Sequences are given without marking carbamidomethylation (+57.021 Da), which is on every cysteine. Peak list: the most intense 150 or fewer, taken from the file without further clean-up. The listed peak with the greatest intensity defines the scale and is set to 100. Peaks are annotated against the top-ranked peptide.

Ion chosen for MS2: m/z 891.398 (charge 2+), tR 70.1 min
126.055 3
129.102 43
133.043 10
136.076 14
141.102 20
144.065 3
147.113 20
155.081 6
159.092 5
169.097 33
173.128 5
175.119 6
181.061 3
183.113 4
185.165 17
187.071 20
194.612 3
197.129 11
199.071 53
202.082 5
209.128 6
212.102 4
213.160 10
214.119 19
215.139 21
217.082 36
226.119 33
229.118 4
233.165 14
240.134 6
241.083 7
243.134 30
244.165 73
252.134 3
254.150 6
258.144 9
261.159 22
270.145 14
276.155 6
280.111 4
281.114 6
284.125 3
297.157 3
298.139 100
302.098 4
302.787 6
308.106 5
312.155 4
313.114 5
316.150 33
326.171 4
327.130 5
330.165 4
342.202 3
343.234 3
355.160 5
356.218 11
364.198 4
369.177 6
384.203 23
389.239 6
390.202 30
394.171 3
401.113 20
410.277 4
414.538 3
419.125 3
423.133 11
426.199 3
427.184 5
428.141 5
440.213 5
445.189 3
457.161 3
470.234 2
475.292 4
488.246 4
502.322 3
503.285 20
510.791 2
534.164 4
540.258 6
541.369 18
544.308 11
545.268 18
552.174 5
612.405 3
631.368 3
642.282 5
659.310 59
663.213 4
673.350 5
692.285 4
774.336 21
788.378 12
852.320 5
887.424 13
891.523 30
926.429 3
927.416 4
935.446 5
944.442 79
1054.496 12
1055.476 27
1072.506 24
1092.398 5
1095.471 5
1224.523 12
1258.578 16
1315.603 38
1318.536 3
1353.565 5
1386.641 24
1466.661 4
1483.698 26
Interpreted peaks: 147.113 = y1; 244.165 = y2; 343.234 = y3; 544.308 = y5; 673.350 = y6; 788.378 = y7; 935.446 = y8; 1095.471 = y9; 1224.523 = y10; 1353.565 = y11; 217.082 = b2; 316.150 = b3; 129.102 = y1-H2O; 199.071 = b2-H2O; 298.139 = b3-H2O; 342.202 = internal-VIE; 401.113 = internal-EEC-H2O; 419.125 = internal-EEC; 423.133 = internal-CFD; 552.174 = internal-ECFD; 133.043 = imm(C(cam))
Likeliest peptide: DTVIEECFDESNVPK, confident, 99%
Modifications: only the fixed ones
Chemical formula: C75H116N18O30S
Monoisotopic mass: 1780.7825 Da
Intensity explained: 31%
Bonds covered: 12 of 14
Protein: Replication factor A protein 1 (RFA1, P22336)
Protein positions: 283-297
Protein's organism: Saccharomyces cerevisiae
Measured neutral mass: 1780.781 Da
Order taken from the database: D1-T2, S11-N12

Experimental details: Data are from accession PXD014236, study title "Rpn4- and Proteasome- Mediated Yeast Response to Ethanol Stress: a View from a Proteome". The sample derives from Saccharomyces cerevisiae. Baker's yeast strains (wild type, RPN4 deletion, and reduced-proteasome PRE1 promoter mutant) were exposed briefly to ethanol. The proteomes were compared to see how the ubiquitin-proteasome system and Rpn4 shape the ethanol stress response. Digested with trypsin. Data acquired on Q Exactive HF.